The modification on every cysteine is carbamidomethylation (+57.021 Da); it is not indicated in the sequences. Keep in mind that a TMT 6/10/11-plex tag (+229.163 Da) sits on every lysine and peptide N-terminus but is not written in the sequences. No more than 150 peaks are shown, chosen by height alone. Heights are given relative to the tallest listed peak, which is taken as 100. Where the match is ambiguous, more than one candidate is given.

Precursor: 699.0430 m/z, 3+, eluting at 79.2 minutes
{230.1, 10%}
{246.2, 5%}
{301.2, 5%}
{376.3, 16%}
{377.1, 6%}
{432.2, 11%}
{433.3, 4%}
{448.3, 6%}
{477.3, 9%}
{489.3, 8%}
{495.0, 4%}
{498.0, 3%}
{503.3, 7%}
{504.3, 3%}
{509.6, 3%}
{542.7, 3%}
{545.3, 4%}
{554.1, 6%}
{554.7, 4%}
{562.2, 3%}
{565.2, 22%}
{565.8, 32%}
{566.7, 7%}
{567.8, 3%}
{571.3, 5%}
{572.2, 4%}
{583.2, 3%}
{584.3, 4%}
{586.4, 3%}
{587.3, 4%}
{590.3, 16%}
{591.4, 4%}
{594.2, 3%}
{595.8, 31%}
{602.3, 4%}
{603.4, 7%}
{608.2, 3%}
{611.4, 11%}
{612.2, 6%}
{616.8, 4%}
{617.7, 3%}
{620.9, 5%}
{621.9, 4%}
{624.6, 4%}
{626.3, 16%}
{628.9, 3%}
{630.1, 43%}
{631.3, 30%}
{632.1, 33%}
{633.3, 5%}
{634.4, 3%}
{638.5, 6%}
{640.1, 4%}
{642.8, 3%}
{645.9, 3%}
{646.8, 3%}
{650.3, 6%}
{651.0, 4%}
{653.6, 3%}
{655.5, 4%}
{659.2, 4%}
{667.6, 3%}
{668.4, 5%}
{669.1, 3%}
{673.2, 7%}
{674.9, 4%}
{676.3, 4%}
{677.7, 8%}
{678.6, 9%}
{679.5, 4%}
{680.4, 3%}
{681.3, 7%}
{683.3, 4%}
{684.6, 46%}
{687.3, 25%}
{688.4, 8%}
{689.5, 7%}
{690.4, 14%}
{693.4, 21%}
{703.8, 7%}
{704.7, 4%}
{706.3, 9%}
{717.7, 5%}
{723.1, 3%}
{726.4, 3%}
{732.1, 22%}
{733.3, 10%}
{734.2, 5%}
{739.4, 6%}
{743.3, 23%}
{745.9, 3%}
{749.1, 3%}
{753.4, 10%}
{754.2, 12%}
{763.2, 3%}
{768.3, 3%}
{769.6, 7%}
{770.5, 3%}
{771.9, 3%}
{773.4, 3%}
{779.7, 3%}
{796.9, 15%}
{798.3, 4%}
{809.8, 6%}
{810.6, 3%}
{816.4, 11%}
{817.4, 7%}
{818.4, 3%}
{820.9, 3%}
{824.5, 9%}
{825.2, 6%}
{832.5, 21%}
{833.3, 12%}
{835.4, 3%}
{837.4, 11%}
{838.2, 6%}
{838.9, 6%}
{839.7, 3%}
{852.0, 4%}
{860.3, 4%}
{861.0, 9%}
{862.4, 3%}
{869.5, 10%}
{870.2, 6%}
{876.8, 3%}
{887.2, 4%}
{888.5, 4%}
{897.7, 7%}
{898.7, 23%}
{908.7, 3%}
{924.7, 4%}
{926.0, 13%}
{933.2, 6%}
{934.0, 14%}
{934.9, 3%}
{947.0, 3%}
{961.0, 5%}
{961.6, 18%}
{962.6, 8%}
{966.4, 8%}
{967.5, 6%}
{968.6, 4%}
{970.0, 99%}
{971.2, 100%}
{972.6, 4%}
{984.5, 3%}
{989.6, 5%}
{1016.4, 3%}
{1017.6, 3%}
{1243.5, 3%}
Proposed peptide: AFYPEEISSMVLTK and a sodium ion in place of a proton (+21.982 Da), position not fixed by the fragments
Certainty: highly likely
Could also be: none close
Precursor neutral mass: 2094.107 Da
Peak annotations: 301.2 b_1, 376.3 y_1, 377.1 y_1 isotope, 448.3 b_2, 477.3 y_2, 590.3 y_3, 591.4 y_3 isotope, 611.4 b_3, 612.2 b_3 isotope, 630.1 y_9^2, 690.4 b_4-H2O, 693.4 precursor-H2O^3, 743.3 y_11^2, 753.4 b_11^2, 824.5 y_12^2, 837.4 b_5, 838.2 b_5 isotope

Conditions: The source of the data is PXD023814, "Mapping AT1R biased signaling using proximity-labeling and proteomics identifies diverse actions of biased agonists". Organism(s): Homo sapiens. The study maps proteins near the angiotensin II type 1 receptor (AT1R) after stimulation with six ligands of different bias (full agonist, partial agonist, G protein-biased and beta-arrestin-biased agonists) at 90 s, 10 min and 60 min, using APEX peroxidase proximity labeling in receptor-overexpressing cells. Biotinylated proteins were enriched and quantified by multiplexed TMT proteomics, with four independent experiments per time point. Sample conditions: material: cells (streptavidin-enriched proximity-labeled proteins); genotype: doxycycline-inducible AT1R-APEX overexpression; extract: biotin-streptavidin enrichment; method: TMT multiplexed labeling, Orbitrap. Protease for the digest: trypsin. Dissociation method: CID. Fragment tolerance: 0.5 m/z.